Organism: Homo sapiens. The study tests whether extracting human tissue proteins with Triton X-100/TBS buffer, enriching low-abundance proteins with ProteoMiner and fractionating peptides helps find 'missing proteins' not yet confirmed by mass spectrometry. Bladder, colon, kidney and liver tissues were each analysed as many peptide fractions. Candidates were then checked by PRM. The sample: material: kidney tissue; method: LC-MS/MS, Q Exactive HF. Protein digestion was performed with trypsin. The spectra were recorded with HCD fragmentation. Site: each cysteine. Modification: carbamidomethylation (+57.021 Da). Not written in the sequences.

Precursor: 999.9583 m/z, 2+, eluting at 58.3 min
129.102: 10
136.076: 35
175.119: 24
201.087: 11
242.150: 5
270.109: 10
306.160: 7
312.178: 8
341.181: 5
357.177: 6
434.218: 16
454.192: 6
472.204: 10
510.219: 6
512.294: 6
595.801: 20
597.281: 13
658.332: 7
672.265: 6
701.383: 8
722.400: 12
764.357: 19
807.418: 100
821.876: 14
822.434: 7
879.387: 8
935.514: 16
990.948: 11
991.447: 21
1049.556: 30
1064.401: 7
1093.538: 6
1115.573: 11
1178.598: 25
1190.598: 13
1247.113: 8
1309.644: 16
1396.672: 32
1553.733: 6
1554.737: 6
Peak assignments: {"175.119": "y1 +R", "306.160": "y2 +M", "434.218": "y3 +Q", "597.281": "y4 +Y", "807.418": "y6 +PL", "935.514": "y7 +K", "1049.556": "y8 +N", "1178.598": "y9 +E", "1309.644": "y10 +M", "1396.672": "y11 +S", "764.357": "y12++ +M", "821.876": "y13++ +D", "879.387": "y14++ +D", "242.150": "b3 +AGI", "357.177": "b4 +D", "472.204": "b5 +D", "1064.401": "b10", "454.192": "b5-H2O", "672.265": "b7-H2O", "990.948": "parent-H2O++", "991.447": "parent-NH3++", "136.076": "immonium Y"}
Sequence: AGIDDMSMENKPLYQMR (prob. 0.99)
Calculated mass: 1997.9009 Da
Intensity explained: 73%
Source protein: Tetratricopeptide repeat protein 7A (TTC7A, Q9ULT0)
Location: 147-163
Species: Homo sapiens
Residues whose order the peaks leave open: A1-I3, P12-L13